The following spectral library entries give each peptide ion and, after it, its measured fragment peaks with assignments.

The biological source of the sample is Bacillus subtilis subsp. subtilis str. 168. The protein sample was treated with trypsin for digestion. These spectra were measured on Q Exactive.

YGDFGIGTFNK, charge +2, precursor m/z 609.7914
102.056,46;
103.055,87;
104.017,80;
110.072,148;
119.050,56;
120.081,996 <imm(F)>;
127.087,36;
129.066,35;
129.102,274 <y1-H2O>;
130.087,107 <y1-NH3>;
136.076,999 <imm(Y)>;
141.103,52;
143.118,77 <GI-CO internal>;
147.113,153 <y1>;
148.076,57;
157.134,206;
169.097,32;
171.113,32 <GI internal>;
173.129,34;
175.119,51;
176.107,268;
183.113,37;
185.128,65;
185.165,53;
186.091,38;
186.124,324;
187.144,29;
192.069,56;
193.097,80 <a2>;
201.124,263;
209.104,39;
210.468,78;
214.119,198;
215.140,37;
221.093,112 <b2>;
221.128,124 <TF-CO internal>;
229.118,40;
231.113,29 <TF-H2O internal>;
235.108,39;
244.130,40 <y2-NH3>;
249.124,38 <TF internal>;
261.155,126 <y2>;
310.059,66;
320.125,30 <GDF internal>;
327.203,160;
328.070,48;
336.120,222 <b3>;
408.224,68 <y3>;
502.274,36;
518.295,52;
566.292,196 <y5>;
681.356,131;
736.398,41 <y7>;
737.401,86;
780.421,105;
837.384,39;
884.469,54;
893.515,66;
894.498,30;
906.400,52;
1006.601,55;
1007.586,43;
1035.443,34;
1056.510,69
Reliability: 0.99